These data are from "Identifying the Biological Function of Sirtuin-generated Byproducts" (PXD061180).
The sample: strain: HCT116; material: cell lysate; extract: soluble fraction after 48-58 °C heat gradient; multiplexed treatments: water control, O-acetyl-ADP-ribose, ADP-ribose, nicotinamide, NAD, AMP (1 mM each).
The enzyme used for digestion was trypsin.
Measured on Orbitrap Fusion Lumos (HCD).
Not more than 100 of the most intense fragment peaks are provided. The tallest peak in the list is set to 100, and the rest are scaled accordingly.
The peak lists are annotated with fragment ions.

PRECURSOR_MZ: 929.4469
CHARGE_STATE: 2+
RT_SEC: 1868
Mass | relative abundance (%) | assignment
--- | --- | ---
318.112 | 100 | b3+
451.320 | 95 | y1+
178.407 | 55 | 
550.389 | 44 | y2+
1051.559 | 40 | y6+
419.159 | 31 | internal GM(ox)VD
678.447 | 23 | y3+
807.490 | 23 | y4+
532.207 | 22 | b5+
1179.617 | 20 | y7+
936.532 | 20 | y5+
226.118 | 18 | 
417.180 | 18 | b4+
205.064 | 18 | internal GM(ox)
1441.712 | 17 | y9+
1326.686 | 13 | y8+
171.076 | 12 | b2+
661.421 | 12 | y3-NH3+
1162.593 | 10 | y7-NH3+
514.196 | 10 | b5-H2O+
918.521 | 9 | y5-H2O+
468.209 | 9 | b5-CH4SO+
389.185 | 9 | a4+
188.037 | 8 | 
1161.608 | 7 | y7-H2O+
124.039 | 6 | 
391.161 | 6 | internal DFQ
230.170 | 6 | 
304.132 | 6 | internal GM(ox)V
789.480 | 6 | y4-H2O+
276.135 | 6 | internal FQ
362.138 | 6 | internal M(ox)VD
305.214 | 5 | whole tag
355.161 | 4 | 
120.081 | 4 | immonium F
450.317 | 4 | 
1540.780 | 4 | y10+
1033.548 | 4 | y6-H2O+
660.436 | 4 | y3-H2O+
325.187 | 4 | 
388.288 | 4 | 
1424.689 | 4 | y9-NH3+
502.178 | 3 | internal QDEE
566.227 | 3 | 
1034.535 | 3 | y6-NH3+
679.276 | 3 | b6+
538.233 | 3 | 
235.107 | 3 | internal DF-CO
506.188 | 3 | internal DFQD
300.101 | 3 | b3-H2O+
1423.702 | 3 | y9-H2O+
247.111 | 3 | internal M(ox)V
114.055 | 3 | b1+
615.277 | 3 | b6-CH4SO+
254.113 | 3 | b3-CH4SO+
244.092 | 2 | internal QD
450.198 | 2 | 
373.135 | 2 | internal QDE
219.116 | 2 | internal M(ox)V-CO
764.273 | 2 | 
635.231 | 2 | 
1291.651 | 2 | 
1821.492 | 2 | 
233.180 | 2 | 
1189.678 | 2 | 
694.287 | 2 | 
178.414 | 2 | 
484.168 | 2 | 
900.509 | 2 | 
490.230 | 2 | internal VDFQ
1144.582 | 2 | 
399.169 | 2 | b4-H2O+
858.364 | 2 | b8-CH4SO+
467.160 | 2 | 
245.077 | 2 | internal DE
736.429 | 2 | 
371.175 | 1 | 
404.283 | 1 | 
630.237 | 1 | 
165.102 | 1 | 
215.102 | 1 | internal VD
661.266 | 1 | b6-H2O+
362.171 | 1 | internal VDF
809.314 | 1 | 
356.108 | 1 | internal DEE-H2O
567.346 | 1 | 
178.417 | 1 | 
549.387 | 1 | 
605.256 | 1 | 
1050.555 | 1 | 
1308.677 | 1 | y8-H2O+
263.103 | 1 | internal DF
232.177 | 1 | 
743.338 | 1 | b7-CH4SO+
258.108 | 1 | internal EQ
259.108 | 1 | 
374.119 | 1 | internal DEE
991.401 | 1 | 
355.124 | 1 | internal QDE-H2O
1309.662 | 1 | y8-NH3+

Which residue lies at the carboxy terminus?
K, that is, lysine.

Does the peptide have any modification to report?
Yes, list acetylation on the N-terminus, oxidation on M3 and a TMTpro tag on K13.

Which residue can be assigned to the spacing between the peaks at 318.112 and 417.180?
Observed difference: 99.068. Matching residue: valine (V). Residue mass: 99.068.

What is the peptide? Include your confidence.
(ac)-AGM(ox)VDFQDEEQVK(tmtpro) - 0.99

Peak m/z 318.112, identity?
m/z 318.112 is identified as b3+, representing the first 3 residues (AGM), charge 1+.

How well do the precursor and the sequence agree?
Against the calculated m/z of 929.4466, the error is +0.3 ppm.

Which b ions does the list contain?
b1, b2, b3, b4, b5 and b6.